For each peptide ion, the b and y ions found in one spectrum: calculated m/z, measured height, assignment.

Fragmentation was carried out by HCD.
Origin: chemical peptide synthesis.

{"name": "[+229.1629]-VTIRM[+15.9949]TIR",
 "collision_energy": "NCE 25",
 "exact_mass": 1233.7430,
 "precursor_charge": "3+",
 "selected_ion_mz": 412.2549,
 "peakList": [[175.119,100,"y1"],[288.203,59,"y2"],[329.239,18,"b1"],[350.239,41,"b4²⁺"],[389.251,29,"y3"],[403.239,6,"y6²⁺"],[423.757,6,"b5²⁺"],[430.286,71,"b2"],[453.763,6,"y7²⁺"],[474.281,24,"b6²⁺"],[530.823,41,"b7²⁺"],[536.286,18,"y4"],[543.370,24,"b3"]]}

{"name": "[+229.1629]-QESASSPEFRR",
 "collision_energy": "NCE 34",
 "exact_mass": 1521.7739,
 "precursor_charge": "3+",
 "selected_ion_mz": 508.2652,
 "peakList": [[120.081,3,"imm(F)"],[175.119,58,"y1"],[239.648,100,"y3²⁺"],[304.169,3,"y4²⁺"],[331.220,2,"y2"],[352.696,87,"y5²⁺"],[358.229,18,"b1"],[396.212,33,"y6²⁺"],[439.728,19,"y7²⁺"],[475.246,6,"y8²⁺"],[478.288,12,"y3"],[487.271,42,"b2"],[518.762,52,"y9²⁺"],[574.303,34,"b3"],[583.283,20,"y10²⁺"],[607.331,8,"y4"],[645.341,52,"b4"],[674.838,53,"b10²⁺"],[704.384,30,"y5"],[732.373,37,"b5"],[791.416,11,"y6"],[819.405,30,"b6"],[878.448,4,"y7"],[1045.500,16,"b8"]]}

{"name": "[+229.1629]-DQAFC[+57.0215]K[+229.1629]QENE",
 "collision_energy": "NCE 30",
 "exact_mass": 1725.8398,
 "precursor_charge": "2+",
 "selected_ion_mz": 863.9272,
 "peakList": [[148.060,1,"y1"],[262.103,4,"y2"],[345.197,99,"b1"],[473.256,44,"b2"],[519.205,3,"y4"],[544.293,38,"b3"],[604.829,38,"b6²⁺"],[668.858,58,"b7²⁺"],[691.361,27,"b4"],[691.832,1,"y9²⁺"],[733.379,100,"b8²⁺"],[790.401,78,"b9²⁺"],[851.392,15,"b5"],[876.462,19,"y5"],[1036.493,22,"y6"],[1183.562,19,"y7"],[1208.650,3,"b6"],[1254.599,15,"y8"],[1382.657,22,"y9"]]}

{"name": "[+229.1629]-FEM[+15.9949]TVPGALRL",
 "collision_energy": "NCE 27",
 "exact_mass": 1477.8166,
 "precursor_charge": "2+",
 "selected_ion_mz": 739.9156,
 "peakList": [[288.203,8,"y2"],[377.239,58,"b1"],[506.281,67,"b2"],[626.398,92,"y6"],[653.317,17,"b3"],[674.368,100,"b10²⁺"],[725.467,33,"y7"],[754.364,17,"b4"],[826.515,17,"y8"],[853.433,92,"b5"],[973.550,17,"y9"],[1102.593,17,"y10"]]}

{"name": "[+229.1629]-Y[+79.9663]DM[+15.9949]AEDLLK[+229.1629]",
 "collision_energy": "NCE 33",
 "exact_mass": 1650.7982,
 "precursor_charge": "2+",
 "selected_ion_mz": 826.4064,
 "peakList": [[376.276,100,"y1"],[473.200,30,"b1"],[489.360,32,"y2"],[588.227,72,"b2"],[602.444,88,"y3"],[717.471,20,"y4"],[735.262,7,"b3"],[806.299,4,"b4"],[846.513,16,"y5"],[917.551,15,"y6"],[935.342,8,"b5"],[1050.369,27,"b6"],[1064.586,12,"y7"],[1163.453,8,"b7"],[1179.613,6,"y8"],[1276.537,10,"b8"]]}

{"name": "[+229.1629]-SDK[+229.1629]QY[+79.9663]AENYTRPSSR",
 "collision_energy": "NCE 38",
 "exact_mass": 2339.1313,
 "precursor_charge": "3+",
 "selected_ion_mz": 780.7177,
 "peakList": [[175.119,57,"y1"],[262.151,27,"y2"],[301.672,7,"y5²⁺"],[317.202,18,"b1"],[352.196,19,"y6²⁺"],[395.247,16,"b3²⁺"],[432.229,100,"b2"],[433.728,22,"y7²⁺"],[446.236,86,"y4"],[459.276,21,"b4²⁺"],[490.749,69,"y8²⁺"],[555.270,13,"y9²⁺"],[580.791,10,"b5²⁺"],[590.789,12,"y10²⁺"],[602.337,8,"y5"],[616.310,13,"b6²⁺"],[680.831,20,"b7²⁺"],[703.385,7,"y6"],[737.853,16,"b8²⁺"],[819.384,11,"b9²⁺"],[947.959,20,"b11²⁺"],[954.962,38,"y13²⁺"],[980.491,8,"y8"],[1012.475,8,"y14²⁺"],[1083.517,41,"b14²⁺"],[1360.655,10,"b7"]]}

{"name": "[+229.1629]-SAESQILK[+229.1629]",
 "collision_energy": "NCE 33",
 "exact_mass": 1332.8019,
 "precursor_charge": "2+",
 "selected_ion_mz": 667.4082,
 "peakList": [[317.202,40,"b1"],[376.276,100,"y1"],[388.239,30,"b2"],[489.360,50,"y2"],[517.282,68,"b3"],[602.444,35,"y3"],[604.314,24,"b4"],[730.502,21,"y4"],[732.373,51,"b5"],[817.534,47,"y5"],[845.457,61,"b6"],[946.577,19,"y6"],[958.541,45,"b7"],[1017.614,27,"y7"]]}

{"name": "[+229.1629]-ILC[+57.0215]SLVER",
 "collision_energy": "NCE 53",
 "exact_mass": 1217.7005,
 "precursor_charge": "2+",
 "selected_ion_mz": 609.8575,
 "peakList": [[175.119,100,"y1"],[304.162,9,"y2"],[343.254,68,"b1"],[403.230,4,"y3"],[456.338,35,"b2"],[516.314,4,"y4"],[603.346,3,"y5"],[616.369,28,"b3"],[703.401,17,"b4"],[763.377,2,"y6"],[816.485,2,"b5"],[876.461,2,"y7"]]}

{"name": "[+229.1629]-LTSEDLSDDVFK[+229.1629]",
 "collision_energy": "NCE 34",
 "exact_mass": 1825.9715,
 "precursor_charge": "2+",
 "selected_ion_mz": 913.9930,
 "peakList": [[343.254,77,"b1"],[376.276,74,"y1"],[444.302,36,"b2"],[523.344,54,"y2"],[531.334,15,"b3"],[622.413,85,"y3"],[660.377,25,"b4"],[737.440,58,"y4"],[775.404,100,"b5"],[852.466,12,"y5"],[888.488,23,"b6"],[939.498,27,"y6"],[975.520,9,"b7"],[1052.583,40,"y7"],[1090.547,33,"b8"],[1167.609,14,"y8"],[1205.573,46,"b9"],[1296.652,5,"y9"],[1304.642,15,"b10"],[1383.684,11,"y10"],[1451.710,8,"b11"],[1484.732,16,"y11"]]}

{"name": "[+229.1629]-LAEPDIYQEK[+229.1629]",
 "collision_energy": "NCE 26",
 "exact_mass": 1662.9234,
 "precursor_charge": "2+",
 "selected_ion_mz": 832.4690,
 "peakList": [[343.254,36,"b1"],[376.276,29,"y1"],[414.291,29,"b2"],[505.318,16,"y2"],[543.334,100,"b3"],[561.306,4,"y7²⁺"],[633.377,15,"y3"],[640.387,2,"b4"],[755.414,41,"b5"],[796.440,18,"y4"],[868.498,13,"b6"],[909.524,34,"y5"],[1024.551,3,"y6"],[1031.561,10,"b7"],[1121.604,96,"y7"],[1159.620,7,"b8"],[1250.647,18,"y8"],[1288.662,13,"b9"],[1321.684,32,"y9"]]}

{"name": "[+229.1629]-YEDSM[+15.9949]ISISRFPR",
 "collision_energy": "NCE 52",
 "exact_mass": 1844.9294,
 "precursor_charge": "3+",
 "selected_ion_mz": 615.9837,
 "peakList": [[175.119,65,"y1"],[210.124,10,"y3²⁺"],[272.172,39,"y2"],[288.174,7,"y4²⁺"],[331.690,2,"y5²⁺"],[388.232,10,"y6²⁺"],[393.234,49,"b1"],[419.240,20,"y3"],[431.748,6,"y7²⁺"],[488.290,4,"y8²⁺"],[522.276,39,"b2"],[637.303,100,"b3"],[662.373,3,"y5"],[724.335,38,"b4"],[862.489,2,"y7"],[975.573,2,"y8"]]}